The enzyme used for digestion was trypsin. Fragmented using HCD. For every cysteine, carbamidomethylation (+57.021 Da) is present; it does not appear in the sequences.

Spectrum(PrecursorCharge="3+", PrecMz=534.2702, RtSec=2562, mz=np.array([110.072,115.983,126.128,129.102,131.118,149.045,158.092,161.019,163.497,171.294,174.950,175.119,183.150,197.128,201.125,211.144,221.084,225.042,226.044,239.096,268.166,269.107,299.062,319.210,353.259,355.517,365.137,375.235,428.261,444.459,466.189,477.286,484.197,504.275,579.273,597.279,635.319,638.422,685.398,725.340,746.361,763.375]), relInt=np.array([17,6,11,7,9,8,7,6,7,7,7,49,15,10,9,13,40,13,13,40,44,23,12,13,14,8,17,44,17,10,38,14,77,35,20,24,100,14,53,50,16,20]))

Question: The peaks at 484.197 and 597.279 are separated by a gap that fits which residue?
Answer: The gap equals 113.082 and corresponds to leucine or isoleucine (L/I), which has a residue mass of 113.084.

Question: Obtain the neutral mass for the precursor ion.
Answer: The neutral mass is 1599.789 Da, from (m/z − 1.00728) × 3.

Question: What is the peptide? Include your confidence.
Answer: HMNTLQLQMEVTR, probability 0.99

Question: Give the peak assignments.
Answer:
* 175.119 = y1
* 375.235 = y3
* 504.275 = y4
* 635.319 = y5
* 763.375 = y6
* 269.107 = b2
* 484.197 = b4
* 597.279 = b5
* 725.340 = b6
* 158.092 = y1-NH3
* 365.137 = b3-H2O
* 466.189 = b4-H2O
* 579.273 = b5-H2O
* 201.125 = int(VT)
* 110.072 = immonium H